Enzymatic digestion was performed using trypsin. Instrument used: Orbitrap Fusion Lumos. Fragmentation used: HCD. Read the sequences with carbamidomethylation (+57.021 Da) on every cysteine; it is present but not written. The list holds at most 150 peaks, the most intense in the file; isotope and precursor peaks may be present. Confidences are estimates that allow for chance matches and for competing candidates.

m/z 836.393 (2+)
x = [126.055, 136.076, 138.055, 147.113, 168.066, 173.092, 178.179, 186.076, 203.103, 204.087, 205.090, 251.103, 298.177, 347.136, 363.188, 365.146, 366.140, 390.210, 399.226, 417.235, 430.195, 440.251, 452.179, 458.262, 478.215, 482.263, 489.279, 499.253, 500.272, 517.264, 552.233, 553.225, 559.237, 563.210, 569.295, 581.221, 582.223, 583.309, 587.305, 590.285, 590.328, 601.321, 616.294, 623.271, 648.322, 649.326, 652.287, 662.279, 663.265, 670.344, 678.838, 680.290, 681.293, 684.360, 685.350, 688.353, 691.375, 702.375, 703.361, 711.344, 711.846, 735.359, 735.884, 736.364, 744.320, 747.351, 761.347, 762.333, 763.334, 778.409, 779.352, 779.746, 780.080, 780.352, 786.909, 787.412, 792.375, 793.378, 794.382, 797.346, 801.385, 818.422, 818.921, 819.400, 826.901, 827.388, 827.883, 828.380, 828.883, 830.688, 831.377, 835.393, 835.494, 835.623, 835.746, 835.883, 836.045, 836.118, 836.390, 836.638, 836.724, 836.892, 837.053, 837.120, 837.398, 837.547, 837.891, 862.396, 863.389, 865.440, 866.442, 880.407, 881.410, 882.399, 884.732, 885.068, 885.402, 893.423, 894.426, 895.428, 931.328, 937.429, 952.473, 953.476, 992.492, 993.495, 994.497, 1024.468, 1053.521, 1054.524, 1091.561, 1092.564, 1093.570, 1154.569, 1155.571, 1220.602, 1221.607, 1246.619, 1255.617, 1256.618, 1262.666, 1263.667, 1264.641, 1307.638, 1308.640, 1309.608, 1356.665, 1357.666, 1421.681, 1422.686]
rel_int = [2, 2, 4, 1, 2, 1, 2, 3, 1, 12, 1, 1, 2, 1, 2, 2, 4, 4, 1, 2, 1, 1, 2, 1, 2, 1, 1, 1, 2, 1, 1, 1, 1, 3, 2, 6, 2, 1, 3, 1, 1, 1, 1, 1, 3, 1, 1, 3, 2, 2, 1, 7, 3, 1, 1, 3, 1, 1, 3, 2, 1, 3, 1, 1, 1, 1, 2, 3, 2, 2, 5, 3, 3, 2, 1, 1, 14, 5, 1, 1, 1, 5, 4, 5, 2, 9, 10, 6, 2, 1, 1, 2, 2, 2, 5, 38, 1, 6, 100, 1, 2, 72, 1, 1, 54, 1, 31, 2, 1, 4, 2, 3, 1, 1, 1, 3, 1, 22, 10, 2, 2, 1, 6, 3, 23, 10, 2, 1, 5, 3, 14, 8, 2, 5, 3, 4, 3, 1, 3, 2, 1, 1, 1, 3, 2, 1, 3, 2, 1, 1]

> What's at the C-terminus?
Lysine, symbol K.

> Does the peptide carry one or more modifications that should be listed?
Yes. What should be reported: deamidation on Q15.

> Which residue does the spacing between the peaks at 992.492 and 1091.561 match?
The gap equals 99.069 and corresponds to valine (V), which has a residue mass of 99.068.

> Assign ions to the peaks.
{"147.113": "y1", "363.188": "y3", "478.215": "y4", "648.322": "y6", "735.359": "y7", "792.375": "y8", "893.423": "y9", "992.492": "y10", "1091.561": "y11", "1220.602": "y12", "1307.638": "y13", "1421.681": "y14", "711.344": "y14²⁺", "251.103": "b2", "365.146": "b3", "452.179": "b4", "581.221": "b5", "680.290": "b6", "779.352": "b7", "880.407": "b8", "937.429": "b9", "1024.468": "b10", "347.136": "b3-H2O", "563.210": "b5-H2O", "662.279": "b6-H2O", "663.265": "b6-NH3", "761.347": "b7-H2O", "762.333": "b7-NH3", "862.396": "b8-H2O", "863.389": "b8-NH3", "553.225": "a5", "827.388": "parent-H2O²⁺", "836.390": "parent²⁺", "430.195": "internal NSEV", "136.076": "immonium Y", "582.223": "b5+i", "649.326": "y6+i", "681.293": "b6+i", "711.846": "y14²⁺+i", "736.364": "y7+i", "763.334": "b7-NH3+i", "780.352": "b7+i", "793.378": "y8+i", "794.382": "y8+2i", "827.883": "parent-H2O²⁺+i", "828.380": "parent-H2O²⁺+2i", "828.883": "parent-H2O²⁺+3i", "836.892": "parent²⁺+i", "837.398": "parent²⁺+2i", "881.410": "b8+i", "894.426": "y9+i", "895.428": "y9+2i", "993.495": "y10+i", "994.497": "y10+2i", "1092.564": "y11+i", "1093.570": "y11+2i", "1221.607": "y12+i", "1308.640": "y13+i", "1422.686": "y14+i"}

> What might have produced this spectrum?
  YSNSEVVTGSGLDSQ(+0.98)K: 98%

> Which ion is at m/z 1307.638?
The m/z 1307.638 peak is y13, meaning the last 13 residues (SEVVTGSGLDSQK), charge 1+.